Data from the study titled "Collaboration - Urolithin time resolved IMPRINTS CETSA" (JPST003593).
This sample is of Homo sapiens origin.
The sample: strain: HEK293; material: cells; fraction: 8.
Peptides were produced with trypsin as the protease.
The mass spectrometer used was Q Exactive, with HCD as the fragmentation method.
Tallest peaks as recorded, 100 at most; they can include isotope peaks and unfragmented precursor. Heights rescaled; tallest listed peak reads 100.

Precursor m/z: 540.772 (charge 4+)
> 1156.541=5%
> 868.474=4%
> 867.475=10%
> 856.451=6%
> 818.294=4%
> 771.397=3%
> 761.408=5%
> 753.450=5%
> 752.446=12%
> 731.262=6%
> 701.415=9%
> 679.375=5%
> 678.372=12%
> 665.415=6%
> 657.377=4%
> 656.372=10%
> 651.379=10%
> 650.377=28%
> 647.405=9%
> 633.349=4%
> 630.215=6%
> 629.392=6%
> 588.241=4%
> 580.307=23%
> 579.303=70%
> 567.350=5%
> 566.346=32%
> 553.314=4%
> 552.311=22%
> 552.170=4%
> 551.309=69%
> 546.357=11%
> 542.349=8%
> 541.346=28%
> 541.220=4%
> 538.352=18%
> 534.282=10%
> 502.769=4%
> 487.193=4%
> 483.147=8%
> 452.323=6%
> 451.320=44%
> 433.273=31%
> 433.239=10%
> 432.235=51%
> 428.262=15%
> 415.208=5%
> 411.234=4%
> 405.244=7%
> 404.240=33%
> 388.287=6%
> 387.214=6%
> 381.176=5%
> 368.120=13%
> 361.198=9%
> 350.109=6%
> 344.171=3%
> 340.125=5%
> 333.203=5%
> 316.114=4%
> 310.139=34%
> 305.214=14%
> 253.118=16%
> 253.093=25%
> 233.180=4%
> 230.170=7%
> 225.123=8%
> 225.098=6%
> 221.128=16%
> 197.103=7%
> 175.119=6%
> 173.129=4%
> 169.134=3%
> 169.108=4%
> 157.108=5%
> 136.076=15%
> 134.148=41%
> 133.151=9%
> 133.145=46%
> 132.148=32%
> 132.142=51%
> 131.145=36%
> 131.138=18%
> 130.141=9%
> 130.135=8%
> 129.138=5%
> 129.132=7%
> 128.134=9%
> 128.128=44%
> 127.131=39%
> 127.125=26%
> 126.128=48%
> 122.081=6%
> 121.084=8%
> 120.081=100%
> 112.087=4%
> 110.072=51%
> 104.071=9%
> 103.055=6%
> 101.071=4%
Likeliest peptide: RGFAFVTFDDHDSVDK[+304.2071] (very high)
PTMs: a TMTpro tag on K16 | Formula: C91[13C]7H143N23[15N]2O30 | Calculated mass: 2159.0608 Da | Cleavages seen: 10 of 15
Marked peaks: 110.072 = imm(H); 112.087 = imm(R-NH3); 120.081 = imm(F); 121.084 = imm(F)+i; 126.128 = reporter ion; 127.125 = reporter ion; 127.131 = reporter ion; 128.128 = reporter ion; 128.134 = reporter ion; 129.132 = reporter ion; 129.138 = reporter ion; 130.135 = reporter ion; 130.141 = reporter ion; 131.138 = reporter ion; 131.145 = reporter ion; 132.142 = reporter ion; 132.148 = reporter ion; 133.145 = reporter ion; 133.151 = reporter ion; 134.148 = reporter ion; 197.103 = b2-NH3; 225.098 = int. DH-CO; 253.093 = int. DH; 305.214 = tag ion; 333.203 = a3; 340.125 = int. HDS; 344.171 = b3-NH3; 361.198 = b3; 368.120 = int. DDH; 404.240 = a4; 405.244 = a4+i; 415.208 = b4-NH3; 432.235 = b4; 433.239 = b4+i; 451.320 = y1; 452.323 = y1+i; 483.147 = int. DDHD; 502.769 = y6²⁺; 551.309 = a5; 552.311 = a5+i; 553.314 = a5+2i; 566.346 = y2; 567.350 = y2+i; 579.303 = b5; 580.307 = b5+i; 647.405 = y3-H2O; 650.377 = a6; 651.379 = a6+i; 665.415 = y3; 678.372 = b6; 679.375 = b6+i; 752.446 = y4; 753.450 = y4+i; 761.408 = b7-H2O; 867.475 = y5; 868.474 = y5+i; 1156.541 = b10